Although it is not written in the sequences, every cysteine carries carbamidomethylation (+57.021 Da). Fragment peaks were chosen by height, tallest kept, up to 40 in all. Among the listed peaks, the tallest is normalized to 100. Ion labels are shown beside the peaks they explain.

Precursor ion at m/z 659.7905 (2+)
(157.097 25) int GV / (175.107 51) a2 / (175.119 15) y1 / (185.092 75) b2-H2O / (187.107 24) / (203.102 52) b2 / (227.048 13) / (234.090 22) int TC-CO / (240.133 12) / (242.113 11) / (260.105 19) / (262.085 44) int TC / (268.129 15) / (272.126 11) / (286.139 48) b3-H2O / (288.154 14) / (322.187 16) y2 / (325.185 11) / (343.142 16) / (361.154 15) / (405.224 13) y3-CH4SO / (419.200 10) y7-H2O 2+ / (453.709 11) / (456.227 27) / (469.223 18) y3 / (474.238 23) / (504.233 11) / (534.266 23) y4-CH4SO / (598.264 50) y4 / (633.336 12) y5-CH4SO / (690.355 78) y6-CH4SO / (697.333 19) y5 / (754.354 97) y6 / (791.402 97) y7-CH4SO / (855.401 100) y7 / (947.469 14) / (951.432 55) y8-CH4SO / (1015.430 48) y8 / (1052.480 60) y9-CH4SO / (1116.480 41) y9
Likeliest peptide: TTTCTGVEM(ox)FR
Posterior probability: 99%
Molecular formula: C53H87N15O20S2; Monoisotopic mass: 1317.5693 Da; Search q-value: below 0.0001; Source protein: Elongation factor Tu (tuf1, Q5LMR5); Residues: 250-260; Protein's organism: Ruegeria pomeroyi; Observed mass: 1317.566 Da; Residues whose order the peaks leave open: none

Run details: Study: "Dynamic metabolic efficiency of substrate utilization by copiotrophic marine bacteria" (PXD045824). The study's record names Alteromonas macleodii and Ruegeria pomeroyi DSS-3. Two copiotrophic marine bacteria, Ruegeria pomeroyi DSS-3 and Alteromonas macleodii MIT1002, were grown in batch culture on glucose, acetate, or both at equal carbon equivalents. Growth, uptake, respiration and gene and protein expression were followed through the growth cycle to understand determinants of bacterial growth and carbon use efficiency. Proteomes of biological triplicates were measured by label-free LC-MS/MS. Conditions of this sample: strain: DSS-3; material: cells; medium: acetate. Digestion: trypsin. Tandem mass spectra were obtained on Orbitrap Fusion.